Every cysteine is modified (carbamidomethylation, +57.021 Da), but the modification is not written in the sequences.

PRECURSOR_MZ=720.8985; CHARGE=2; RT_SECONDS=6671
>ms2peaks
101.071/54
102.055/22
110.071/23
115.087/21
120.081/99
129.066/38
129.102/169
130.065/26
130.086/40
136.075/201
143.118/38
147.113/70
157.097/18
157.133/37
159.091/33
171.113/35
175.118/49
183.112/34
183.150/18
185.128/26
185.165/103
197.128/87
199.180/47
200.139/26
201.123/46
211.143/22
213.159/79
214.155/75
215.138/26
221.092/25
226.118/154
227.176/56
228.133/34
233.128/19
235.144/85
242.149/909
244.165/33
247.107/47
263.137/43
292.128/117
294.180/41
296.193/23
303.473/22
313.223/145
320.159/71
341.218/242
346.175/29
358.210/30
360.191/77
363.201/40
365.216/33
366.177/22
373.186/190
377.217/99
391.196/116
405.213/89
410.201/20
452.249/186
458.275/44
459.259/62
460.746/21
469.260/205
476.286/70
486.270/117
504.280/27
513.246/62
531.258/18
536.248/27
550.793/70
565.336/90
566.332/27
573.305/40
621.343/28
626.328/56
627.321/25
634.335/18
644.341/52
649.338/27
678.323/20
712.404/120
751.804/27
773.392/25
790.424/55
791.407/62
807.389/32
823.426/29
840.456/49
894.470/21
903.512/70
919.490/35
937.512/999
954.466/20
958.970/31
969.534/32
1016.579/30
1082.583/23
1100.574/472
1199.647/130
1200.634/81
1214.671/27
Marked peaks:
147.113,y(1)
294.180,y(2)
365.216,y(3)
452.249,y(4)
565.336,y(5)
712.404,y(6)
840.456,y(7)
937.512,y(8)
469.260,y(8)++
1100.574,y(9)
550.793,y(9)++
1199.647,y(10)
129.066,b(2)
242.149,b(3)
341.218,b(4)
504.280,b(5)
129.102,y(1)-H2O
130.086,y(1)-NH3
823.426,y(7)-NH3
460.746,y(8)-NH3++
486.270,b(5)-H2O
101.071,a(2)
214.155,a(3)
313.223,a(4)
476.286,a(5)
157.133,int. AI-CO
183.112,int. IS-H2O
185.128,int. AI
185.165,int. IV-CO
201.123,int. IS
213.159,int. IV
226.118,int. PQ
235.144,int. VY-CO
263.137,int. VY
360.191,int. VYP
373.186,int. PQF
536.248,int. YPQF
573.305,int. PQFIS
644.341,int. PQFISA
120.081,Imm-F
136.075,Imm-Y
Assignment: GAIVYPQFISAFK, 99%
Modified residues: none | Molecular formula: C71H105N15O17 | Calculated monoisotopic mass: 1439.7813 Da | Precursor mass error: +0.8 ppm | Matched intensity: 71% | Bond coverage: 11 of 12 | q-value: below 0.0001 | Protein: Acyl-coenzyme A synthetase (BATR1942_12515, A0ABM5LZX6) | Location: 117-129 | Taxon: Bacillus atrophaeus

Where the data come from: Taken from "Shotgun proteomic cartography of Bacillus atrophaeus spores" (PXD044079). The sample under study is from Bacillus atrophaeus ATCC 9372. Conditions of this sample: strain: ATCC 9372; material: spores; extract: SDS-PAGE single band, trypsin digest. Proteolysis: trypsin. Acquisition was done on Q Exactive HF.